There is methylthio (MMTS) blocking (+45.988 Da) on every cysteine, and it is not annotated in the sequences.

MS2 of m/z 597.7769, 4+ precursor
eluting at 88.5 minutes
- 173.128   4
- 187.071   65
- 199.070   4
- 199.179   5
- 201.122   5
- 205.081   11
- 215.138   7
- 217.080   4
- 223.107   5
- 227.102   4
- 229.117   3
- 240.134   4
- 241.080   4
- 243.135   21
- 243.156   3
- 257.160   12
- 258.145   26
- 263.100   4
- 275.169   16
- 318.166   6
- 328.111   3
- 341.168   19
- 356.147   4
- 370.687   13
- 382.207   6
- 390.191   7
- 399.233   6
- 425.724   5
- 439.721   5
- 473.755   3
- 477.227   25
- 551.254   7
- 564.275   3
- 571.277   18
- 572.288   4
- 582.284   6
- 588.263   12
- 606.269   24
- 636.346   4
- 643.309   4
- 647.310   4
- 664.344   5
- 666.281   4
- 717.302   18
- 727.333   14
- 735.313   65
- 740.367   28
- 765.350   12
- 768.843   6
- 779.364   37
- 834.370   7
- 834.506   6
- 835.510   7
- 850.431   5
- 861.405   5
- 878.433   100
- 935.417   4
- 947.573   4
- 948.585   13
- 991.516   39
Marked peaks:
mz,ion
275.169,y2 +QK
390.191,y3 +D
477.227,y4 +S
606.269,y5 +E
735.313,y6 +E
834.370,y7 +V
935.417,y8 +T
399.233,b4
571.277,b6 +GD
727.333,b13 2+
257.160,y2-H2O
258.145,y2-NH3
588.263,y5-H2O
717.302,y6-H2O
382.207,b4-NH3
768.843,b14-H2O 2+
First choice: KGNVGDTKDEFFDTVEESDQK (90%)
Modifications: none; Theoretical neutral mass: 2387.0765 Da; Mass error: +0.8 ppm; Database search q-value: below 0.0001; Protein's organism: Saccharomyces cerevisiae; Observed mass: 2387.078 Da

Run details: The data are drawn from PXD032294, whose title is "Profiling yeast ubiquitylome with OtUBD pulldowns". The sample was sourced from Saccharomyces cerevisiae. Sample details: material: whole cell lysate, affinity pulldown eluate; medium: YPD; time: mid-exponential phase. Proteolysis: trypsin. The data come from Q Exactive.